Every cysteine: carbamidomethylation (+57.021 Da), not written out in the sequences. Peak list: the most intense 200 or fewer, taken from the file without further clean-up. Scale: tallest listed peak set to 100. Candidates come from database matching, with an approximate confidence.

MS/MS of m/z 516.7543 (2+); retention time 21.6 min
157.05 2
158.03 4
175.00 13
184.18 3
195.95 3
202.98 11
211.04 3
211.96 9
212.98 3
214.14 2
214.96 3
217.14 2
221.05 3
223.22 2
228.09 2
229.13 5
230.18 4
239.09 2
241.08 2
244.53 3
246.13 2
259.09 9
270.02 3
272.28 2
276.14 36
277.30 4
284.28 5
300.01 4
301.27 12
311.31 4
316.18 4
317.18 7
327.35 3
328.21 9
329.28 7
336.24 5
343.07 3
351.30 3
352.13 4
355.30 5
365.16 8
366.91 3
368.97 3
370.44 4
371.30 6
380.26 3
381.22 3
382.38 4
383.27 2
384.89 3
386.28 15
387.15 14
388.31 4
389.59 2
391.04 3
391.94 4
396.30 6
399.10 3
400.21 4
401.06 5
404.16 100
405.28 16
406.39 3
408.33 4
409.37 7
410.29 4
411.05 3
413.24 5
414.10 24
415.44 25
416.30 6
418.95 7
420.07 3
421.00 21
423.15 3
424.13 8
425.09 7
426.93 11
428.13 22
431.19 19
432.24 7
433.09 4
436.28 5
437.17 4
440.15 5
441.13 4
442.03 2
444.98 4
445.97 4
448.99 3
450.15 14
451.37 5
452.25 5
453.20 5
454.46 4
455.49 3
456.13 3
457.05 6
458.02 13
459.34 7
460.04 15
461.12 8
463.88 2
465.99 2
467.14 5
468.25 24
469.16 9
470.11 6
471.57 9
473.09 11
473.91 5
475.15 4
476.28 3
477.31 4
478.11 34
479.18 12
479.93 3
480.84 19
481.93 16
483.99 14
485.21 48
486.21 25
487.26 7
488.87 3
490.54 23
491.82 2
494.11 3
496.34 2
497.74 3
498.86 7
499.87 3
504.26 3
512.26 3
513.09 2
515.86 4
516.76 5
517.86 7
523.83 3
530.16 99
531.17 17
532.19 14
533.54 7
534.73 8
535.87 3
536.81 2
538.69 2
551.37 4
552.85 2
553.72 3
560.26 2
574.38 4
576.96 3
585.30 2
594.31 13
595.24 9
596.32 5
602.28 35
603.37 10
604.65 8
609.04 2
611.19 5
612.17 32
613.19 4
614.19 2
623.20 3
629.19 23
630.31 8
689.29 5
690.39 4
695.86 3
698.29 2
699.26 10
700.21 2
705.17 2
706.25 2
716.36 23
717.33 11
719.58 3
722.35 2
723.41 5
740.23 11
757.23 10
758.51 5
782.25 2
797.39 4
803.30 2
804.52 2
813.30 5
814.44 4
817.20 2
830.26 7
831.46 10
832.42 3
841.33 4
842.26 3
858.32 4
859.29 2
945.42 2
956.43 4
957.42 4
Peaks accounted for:
* 276.14 = y2 +TR
* 404.16 = y3 +Q
* 602.28 = y5 +VV
* 716.36 = y6 +N
* 945.42 = y8 +DN
* 202.98 = b2 +SD
* 431.19 = b4 +NN
* 530.16 = b5 +V
* 629.19 = b6 +V
* 757.23 = b7 +Q
* 858.32 = b8 +T
* 259.09 = y2-NH3
* 585.30 = y5-NH3
* 300.01 = b3-NH3
* 414.10 = b4-NH3
* 611.19 = b6-H2O
* 612.17 = b6-NH3
* 740.23 = b7-NH3
* 841.33 = b8-NH3
* 175.00 = a2 or y1
* 405.28 = y3 isotope
* 432.24 = b4 isotope
* 531.17 = b5 isotope
* 603.37 = y5 isotope
* 613.19 = b6-NH3 isotope
* 630.31 = b6 isotope
* 717.33 = y6 isotope
* 842.26 = b8-NH3 isotope
* 859.29 = b8 isotope
Best candidate: SDNNVVQTR (very high, 99%)
Modifications: none; Calculated mass: 1031.4996 Da; Mass error: -5.4 ppm; Share of listed intensity explained: 35%; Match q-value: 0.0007; Source protein: Membrane protein insertase YidC (yidC, P0A140); Location: 286-294; Taxon: Pseudomonas putida; Measured neutral mass: 1031.494 Da; Order taken from the database: none

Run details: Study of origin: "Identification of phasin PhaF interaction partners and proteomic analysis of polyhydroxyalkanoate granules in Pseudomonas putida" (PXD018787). The sample originates from Pseudomonas putida KT2440. The sample: strain: KT2440; material: PHA granules; medium: M63 nitrogen-limited minimal medium with 15 mM sodium octanoate; time: 24 hours; extract: glycerol gradient granule isolation. Proteins were cut into peptides with trypsin. The instrument was LTQ Orbitrap Velos, and the fragmentation method was CID. Expect fragment mass errors of up to 0.5 m/z.